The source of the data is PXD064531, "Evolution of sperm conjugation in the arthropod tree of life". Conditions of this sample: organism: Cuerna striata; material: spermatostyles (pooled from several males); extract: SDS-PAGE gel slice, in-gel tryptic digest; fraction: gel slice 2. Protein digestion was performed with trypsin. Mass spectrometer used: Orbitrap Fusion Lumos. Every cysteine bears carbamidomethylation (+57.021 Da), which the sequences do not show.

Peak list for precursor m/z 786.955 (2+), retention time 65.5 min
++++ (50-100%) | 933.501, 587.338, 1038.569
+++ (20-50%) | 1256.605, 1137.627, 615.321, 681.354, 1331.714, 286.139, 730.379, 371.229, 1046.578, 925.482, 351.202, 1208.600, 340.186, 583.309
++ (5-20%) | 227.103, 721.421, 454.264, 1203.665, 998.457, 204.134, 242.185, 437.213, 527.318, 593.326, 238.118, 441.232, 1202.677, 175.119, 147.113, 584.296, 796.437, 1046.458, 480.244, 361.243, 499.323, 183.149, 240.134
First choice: LKEGVLPDKLEFGK
Estimated confidence: moderate, 75%
Alternatives: something else (very weak, 25%)
Observed mass: 1571.895 Da
Fragment assignments: y8 933.501, y12 1331.714, EGV internal 286.139, PDKLEF internal 730.379, b3 371.229, y9 1046.578, y3 351.202, PDKLE internal 583.309, y6 721.421, LPDK internal 454.264, y2 204.134, b2 242.185, b5 527.318, y5 593.326, y11 1202.677, y1 147.113, y4 480.244, a5 499.323